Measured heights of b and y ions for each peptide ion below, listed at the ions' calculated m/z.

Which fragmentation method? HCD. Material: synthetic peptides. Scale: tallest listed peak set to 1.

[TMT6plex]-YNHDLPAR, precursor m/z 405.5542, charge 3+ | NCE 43
(708.379, 0.021) "y6"
(571.320, 0.354) "y5"
(507.276, 0.719) "b2"
(456.293, 1.000) "y4"
(380.185, 0.198) "b4^2"
(354.693, 0.062) "y6^2"
(343.209, 0.729) "y3"
(322.671, 0.062) "b3^2"
(286.164, 0.021) "y5^2"
(246.156, 0.104) "y2"
(175.119, 1.000) "y1"
(172.108, 0.021) "y3^2"

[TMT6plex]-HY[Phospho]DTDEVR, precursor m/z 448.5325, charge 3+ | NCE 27
(977.361, 0.080) "y7"
(734.332, 0.190) "y6"
(725.286, 0.060) "b3"
(619.305, 0.330) "y5"
(610.259, 0.050) "b2"
(535.705, 0.280) "b6^2"
(518.257, 0.350) "y4"
(471.184, 0.610) "b5^2"
(413.670, 0.180) "b4^2"
(403.230, 0.220) "y3"
(367.229, 0.440) "b1"
(363.147, 1.000) "b3^2"
(305.633, 0.180) "b2^2"
(274.187, 0.470) "y2"
(184.118, 0.190) "b1^2"
(175.119, 0.220) "y1"

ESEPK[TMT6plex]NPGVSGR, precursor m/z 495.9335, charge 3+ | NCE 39
(914.478, 0.040) "b6"
(800.435, 0.030) "b5"
(686.358, 0.100) "y7"
(678.875, 0.020) "y11^2"
(635.359, 0.050) "y10^2"
(584.314, 0.030) "b9^2"
(572.315, 1.000) "y6"
(570.838, 0.400) "y9^2"
(522.312, 0.100) "y8^2"
(475.262, 0.550) "y5"
(418.241, 0.190) "y4"
(346.124, 0.020) "b3"
(319.172, 0.260) "y3"
(286.661, 0.450) "y6^2"
(232.140, 0.050) "y2"
(217.082, 0.080) "b2"
(175.119, 0.170) "y1"

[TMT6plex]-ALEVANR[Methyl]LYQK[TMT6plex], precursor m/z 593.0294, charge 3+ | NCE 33
(827.482, 0.250) "b6"
(780.482, 0.580) "y4"
(738.940, 0.660) "y10^2"
(713.440, 0.350) "b5"
(701.406, 0.160) "b10^2"
(682.398, 0.350) "y9^2"
(667.398, 1.000) "y3"
(642.402, 0.450) "b4"
(617.877, 0.820) "y8^2"
(568.343, 0.250) "y7^2"
(555.845, 0.130) "b8^2"
(543.334, 0.570) "b3"
(504.334, 0.630) "y2"
(499.303, 0.260) "b7^2"
(414.291, 0.200) "b2"
(376.276, 0.470) "y1"
(334.202, 0.140) "y3^2"
(301.207, 0.410) "b1"

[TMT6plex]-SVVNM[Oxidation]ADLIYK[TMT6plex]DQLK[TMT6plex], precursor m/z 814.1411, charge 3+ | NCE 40
(1664.999, 0.010) "y10"
(1593.962, 0.030) "y9"
(1478.935, 0.020) "y8"
(1365.851, 0.050) "y7"
(1252.767, 0.170) "y6"
(1188.650, 0.010) "b9"
(1089.703, 0.100) "y5"
(1075.566, 0.040) "b8"
(1062.611, 0.010) "y14^2"
(962.481, 0.090) "b7"
(912.503, 0.010) "b12^2"
(847.455, 0.010) "b6"
(833.003, 0.090) "y10^2"
(797.484, 0.060) "y9^2"
(776.417, 0.030) "b5"
(739.971, 0.300) "y8^2"
(732.445, 0.360) "y4"
(683.429, 0.130) "y7^2"
(629.382, 0.580) "b4"
(626.887, 0.250) "y6^2"
(617.418, 0.620) "y3"
(545.355, 0.130) "y5^2"
(515.339, 0.740) "b3"
(489.360, 0.280) "y2"
(416.271, 1.000) "b2"
(376.276, 0.700) "y1"
(317.202, 0.940) "b1"

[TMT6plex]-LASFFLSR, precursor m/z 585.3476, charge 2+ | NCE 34
(995.576, 0.260) "b7"
(908.544, 0.400) "b6"
(827.441, 0.570) "y7"
(795.460, 0.810) "b5"
(756.404, 0.230) "y6"
(669.372, 0.090) "y5"
(648.392, 0.670) "b4"
(522.303, 0.080) "y4"
(501.323, 0.220) "b3"
(414.291, 0.260) "b2"
(375.235, 0.050) "y3"
(343.254, 0.630) "b1"
(262.151, 0.120) "y2"
(175.119, 1.000) "y1"

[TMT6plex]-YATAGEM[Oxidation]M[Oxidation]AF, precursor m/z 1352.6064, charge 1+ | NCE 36
(969.455, 0.080) "b7"
(822.419, 1.000) "b6"
(693.377, 0.570) "b5"
(636.355, 0.490) "b4"
(565.318, 0.840) "b3"
(464.271, 0.720) "b2"
(393.234, 0.710) "b1"
(237.123, 0.010) "y2"
(166.086, 0.010) "y1"

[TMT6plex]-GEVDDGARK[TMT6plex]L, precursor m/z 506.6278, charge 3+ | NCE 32
(802.378, 0.020) "b6"
(745.357, 0.330) "b5"
(630.330, 0.340) "b4"
(551.825, 0.040) "y8^2"
(515.303, 0.030) "b3"
(502.290, 0.020) "y7^2"
(489.360, 0.050) "y2"
(444.777, 0.610) "y6^2"
(416.234, 0.060) "b2"
(387.263, 1.000) "y5^2"

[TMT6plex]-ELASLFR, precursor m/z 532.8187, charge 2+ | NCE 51
(743.450, 0.010) "b5"
(706.425, 0.100) "y6"
(630.366, 0.490) "b4"
(593.341, 0.060) "y5"
(543.334, 0.810) "b3"
(522.303, 0.060) "y4"
(472.297, 0.750) "b2"
(435.271, 0.060) "y3"
(359.213, 0.980) "b1"
(322.187, 0.140) "y2"
(175.119, 1.000) "y1"